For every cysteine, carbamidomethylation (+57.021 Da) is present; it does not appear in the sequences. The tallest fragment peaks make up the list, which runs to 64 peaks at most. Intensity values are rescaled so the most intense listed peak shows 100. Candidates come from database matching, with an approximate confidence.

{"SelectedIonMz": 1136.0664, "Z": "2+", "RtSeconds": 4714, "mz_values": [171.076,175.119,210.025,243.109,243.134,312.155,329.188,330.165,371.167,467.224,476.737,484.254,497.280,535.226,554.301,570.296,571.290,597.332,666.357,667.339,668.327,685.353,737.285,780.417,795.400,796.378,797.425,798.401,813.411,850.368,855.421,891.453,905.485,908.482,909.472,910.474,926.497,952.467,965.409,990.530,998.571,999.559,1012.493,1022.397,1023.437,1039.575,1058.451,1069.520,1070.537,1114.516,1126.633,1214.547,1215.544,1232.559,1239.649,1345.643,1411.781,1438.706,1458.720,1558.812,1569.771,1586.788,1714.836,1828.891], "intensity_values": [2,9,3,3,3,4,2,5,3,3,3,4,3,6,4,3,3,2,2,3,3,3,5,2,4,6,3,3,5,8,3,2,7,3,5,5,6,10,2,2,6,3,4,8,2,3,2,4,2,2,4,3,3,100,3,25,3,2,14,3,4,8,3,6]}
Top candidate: IESINQQLLPLGN[Deamidated]ISDNMDR (confidence 99%)
Modified residues: deamidation on N13
Chemical formula: C95H159N27O35S
Calculated monoisotopic mass: 2270.1213 Da
Precursor error: -1.3 ppm
Matched intensity: 70%
Cleavages seen: 13 of 19
Protein: Laminin subunit alpha-3 (LAMA3, Q16787)
Location: 2353-2372
Species: Homo sapiens
Neutral mass: 2270.118 Da
Fragment annotation: y1 (175.119) | internal NQ (243.109) | b2 (243.134) | b3-H2O (312.155) | b3 (330.165) | internal NQQ (371.167) | internal INQQ (484.254) | y4 (535.226) | b6-H2O (667.339) | b6-NH3 (668.327) | b6 (685.353) | y6 (737.285) | b7-H2O (795.400) | b7-NH3 (796.378) | b7 (813.411) | y7 (850.368) | b8-H2O (908.482) | b8-NH3 (909.472) | b8-NH3 M+1 (910.474) | b8 (926.497) | y8 (965.409) | b9 (1039.575) | y19-H2O++ (1070.537) | y11-H2O (1214.547) | y11-NH3 (1215.544) | y11 (1232.559) | y12 (1345.643) | y13 (1458.720) | y14-NH3 (1569.771) | y14 (1586.788) | y15 (1714.836) | y16 (1828.891)

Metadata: The material is from Homo sapiens. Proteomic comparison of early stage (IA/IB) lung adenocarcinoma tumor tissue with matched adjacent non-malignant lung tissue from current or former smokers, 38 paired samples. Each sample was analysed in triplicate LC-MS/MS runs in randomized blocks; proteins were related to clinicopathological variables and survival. Conditions of this sample: material: lung tissue; clinical group: lung adenocarcinoma tumor; method: nanoLC-MS/MS, Q Exactive Plus, data-dependent, label-free. The sample was digested using trypsin. The fragments were produced by HCD.